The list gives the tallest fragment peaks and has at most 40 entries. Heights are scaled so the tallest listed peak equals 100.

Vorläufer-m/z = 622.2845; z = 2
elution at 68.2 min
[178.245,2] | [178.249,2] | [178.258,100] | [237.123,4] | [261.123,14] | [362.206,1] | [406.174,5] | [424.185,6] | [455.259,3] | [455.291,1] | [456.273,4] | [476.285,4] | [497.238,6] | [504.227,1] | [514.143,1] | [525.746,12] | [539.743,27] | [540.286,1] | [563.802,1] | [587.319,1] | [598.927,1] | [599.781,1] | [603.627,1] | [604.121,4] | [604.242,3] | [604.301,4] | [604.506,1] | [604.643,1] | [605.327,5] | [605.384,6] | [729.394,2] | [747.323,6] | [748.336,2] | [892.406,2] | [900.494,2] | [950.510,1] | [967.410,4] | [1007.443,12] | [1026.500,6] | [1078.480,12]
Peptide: YLM(+15.99)HWPYAF, very strong, 99%
PTMs: oxidation on M3; Share of listed intensity explained: 30%; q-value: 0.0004; Protein: Aldo-keto reductase family 1 member A1 (AKR1A1, P14550); Residues: 110-118; Organism: Homo sapiens; Measured neutral mass: 1242.554 Da; Order not fixed by the main ion series: Y1-L2, H4-W5, P6-Y7
Assigned peaks:
[178.245,2] ? | [178.249,2] ? | [178.258,100] ? | [237.123,4] y2 | [261.123,14] ? | [362.206,1] ? | [406.174,5] b3-H2O | [424.185,6] b3 | [455.259,3] ? | [455.291,1] ? | [456.273,4] ? | [476.285,4] ? | [497.238,6] y4 | [504.227,1] b7²⁺ | [514.143,1] ? | [525.746,12] ? | [539.743,27] b8²⁺ | [540.286,1] ? | [563.802,1] ? | [587.319,1] ? | [598.927,1] ? | [599.781,1] ? | [603.627,1] ? | [604.121,4] ? | [604.242,3] ? | [604.301,4] ? | [604.506,1] ? | [604.643,1] ? | [605.327,5] ? | [605.384,6] ? | [729.394,2] ? | [747.323,6] b5 | [748.336,2] ? | [892.406,2] ? | [900.494,2] ? | [950.510,1] ? | [967.410,4] y7 | [1007.443,12] b7 | [1026.500,6] ? | [1078.480,12] b8

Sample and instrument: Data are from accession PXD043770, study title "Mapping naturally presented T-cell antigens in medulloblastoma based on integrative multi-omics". Organism of origin: Homo sapiens. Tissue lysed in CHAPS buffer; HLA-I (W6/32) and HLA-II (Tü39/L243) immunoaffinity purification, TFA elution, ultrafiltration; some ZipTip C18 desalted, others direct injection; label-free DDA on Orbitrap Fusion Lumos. Recorded for this sample: material: brain tumor tissue; clinical group: medulloblastoma; extract: HLA class I immunoprecipitation (W6/32). There was no protease digestion in this experiment. Fragmentation: CID; instrument: Orbitrap Fusion Lumos.